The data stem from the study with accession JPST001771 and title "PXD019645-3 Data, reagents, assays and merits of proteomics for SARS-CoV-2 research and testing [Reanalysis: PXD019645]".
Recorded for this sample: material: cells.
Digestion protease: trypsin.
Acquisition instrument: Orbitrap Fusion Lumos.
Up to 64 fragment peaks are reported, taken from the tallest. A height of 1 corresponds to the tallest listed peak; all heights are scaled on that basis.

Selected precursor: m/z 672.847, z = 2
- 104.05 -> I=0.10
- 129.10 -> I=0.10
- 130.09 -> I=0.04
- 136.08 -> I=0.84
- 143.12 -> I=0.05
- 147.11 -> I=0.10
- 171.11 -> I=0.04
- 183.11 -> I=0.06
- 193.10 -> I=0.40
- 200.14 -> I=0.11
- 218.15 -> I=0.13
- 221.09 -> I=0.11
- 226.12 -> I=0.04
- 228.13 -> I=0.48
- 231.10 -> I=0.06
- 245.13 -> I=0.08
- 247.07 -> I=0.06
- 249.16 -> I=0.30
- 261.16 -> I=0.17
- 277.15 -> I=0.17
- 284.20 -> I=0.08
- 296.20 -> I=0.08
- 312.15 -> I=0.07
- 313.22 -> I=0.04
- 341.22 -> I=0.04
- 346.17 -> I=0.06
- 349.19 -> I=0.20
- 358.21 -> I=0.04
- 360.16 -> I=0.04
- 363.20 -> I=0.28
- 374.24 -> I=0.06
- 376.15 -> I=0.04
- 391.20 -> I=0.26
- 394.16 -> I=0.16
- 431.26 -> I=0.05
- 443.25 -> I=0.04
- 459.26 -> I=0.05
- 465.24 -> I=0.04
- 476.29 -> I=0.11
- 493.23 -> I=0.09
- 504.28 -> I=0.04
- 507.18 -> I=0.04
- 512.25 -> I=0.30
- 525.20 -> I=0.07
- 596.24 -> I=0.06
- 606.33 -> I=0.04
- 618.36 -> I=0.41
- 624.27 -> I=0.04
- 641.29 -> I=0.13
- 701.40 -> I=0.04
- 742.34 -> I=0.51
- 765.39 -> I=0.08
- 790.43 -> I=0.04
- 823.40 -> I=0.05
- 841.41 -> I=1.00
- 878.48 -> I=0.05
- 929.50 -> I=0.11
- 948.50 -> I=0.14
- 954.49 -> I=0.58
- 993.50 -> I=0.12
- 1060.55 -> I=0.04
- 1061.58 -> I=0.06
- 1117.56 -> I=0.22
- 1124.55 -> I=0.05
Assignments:
ion	m/z
y1	147.11
y2	218.15
y3	349.19
y4	512.25
y5	641.29
y6	742.34
y7	841.41
y8	954.49
y9	1117.56
b3	228.13
b4	391.20
b5	504.28
y1-H2O	129.10
y1-NH3	130.09
y5-NH3	624.27
y7-H2O	823.40
a3	200.14
a4	363.20
a5	476.29
internal-GL-CO	143.12
internal-GL	171.11
internal-TE	231.10
internal-LY-CO	249.16
internal-LY	277.15
internal-TEY-H2O	376.15
internal-TEY	394.16
internal-IVTE	443.25
internal-VTEY	493.23
internal-TEYM	525.20
imm M	104.05
imm Y	136.08
Leading candidate: GGLYIVTEYMAK
Conf.: 99%
Modified residues: none
Monoisotopic mass: 1343.6795 Da
Backbone bonds with an ion: 9 of 11
Neutral mass: 1343.679 Da
Order not fixed by the main ion series: G1-L3